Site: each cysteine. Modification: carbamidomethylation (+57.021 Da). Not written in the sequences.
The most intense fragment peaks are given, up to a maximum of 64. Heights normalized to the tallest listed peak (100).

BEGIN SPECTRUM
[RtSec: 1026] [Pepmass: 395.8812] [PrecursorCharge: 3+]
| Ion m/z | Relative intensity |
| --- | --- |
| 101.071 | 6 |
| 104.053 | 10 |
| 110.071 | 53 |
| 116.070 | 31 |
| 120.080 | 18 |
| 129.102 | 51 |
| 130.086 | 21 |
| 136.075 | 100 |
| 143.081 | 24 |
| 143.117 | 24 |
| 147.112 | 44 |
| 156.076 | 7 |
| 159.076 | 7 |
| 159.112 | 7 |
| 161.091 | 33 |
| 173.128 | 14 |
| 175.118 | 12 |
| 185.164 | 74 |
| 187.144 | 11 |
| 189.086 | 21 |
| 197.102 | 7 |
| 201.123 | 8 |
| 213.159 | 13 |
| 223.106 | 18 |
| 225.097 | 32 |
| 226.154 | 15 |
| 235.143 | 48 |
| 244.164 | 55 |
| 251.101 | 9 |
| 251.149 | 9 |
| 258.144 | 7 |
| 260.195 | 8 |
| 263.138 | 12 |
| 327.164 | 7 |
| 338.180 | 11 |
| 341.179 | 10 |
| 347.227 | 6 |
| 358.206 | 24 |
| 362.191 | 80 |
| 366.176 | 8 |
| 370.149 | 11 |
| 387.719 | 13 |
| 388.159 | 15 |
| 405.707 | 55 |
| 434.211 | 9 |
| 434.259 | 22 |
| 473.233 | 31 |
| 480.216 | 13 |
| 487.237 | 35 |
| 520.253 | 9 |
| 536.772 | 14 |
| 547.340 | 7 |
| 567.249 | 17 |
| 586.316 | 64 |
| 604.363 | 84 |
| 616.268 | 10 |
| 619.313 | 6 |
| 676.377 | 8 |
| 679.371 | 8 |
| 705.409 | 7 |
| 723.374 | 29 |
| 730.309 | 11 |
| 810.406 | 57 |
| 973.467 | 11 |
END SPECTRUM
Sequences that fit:
- IVYSHLDNPK (firm, 99%)
Mods: none
Formula: C54H84N14O16
Matched intensity: 68%
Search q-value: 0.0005
Measured neutral mass: 1184.622 Da
Residues the ladder does not order: none
Peak annotations: 110.071 is imm. H, 129.102 is y1-H2O, 130.086 is y1-NH3, 136.075 is imm. Y, 147.112 is y1, 185.164 is a2, 197.102 is internal SH-CO, 213.159 is b2, 223.106 is internal YS-CO, 225.097 is internal SH, 226.154 is y2-H2O, 235.143 is internal VY-CO, 244.164 is y2, 251.101 is internal YS, 251.149 is internal HL, 263.138 is internal VY, 338.180 is internal SHL, 341.179 is y3-NH3, 358.206 is y3, 362.191 is y6++, 366.176 is internal HLD, 370.149 is internal YSH-H2O, 388.159 is internal YSH, 405.707 is y7++, 473.233 is y4, 480.216 is internal HLDN, 487.237 is y8++, 536.772 is y9++, 586.316 is y5, 723.374 is y6, 810.406 is y7, 973.467 is y8

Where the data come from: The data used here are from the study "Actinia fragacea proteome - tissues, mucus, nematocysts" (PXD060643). Organism of origin: Actinia fragacea. Sample conditions: extract: SDT buffer protein extract, trypsin digest. For digestion, trypsin was used. Spectra were acquired on Q Exactive HF.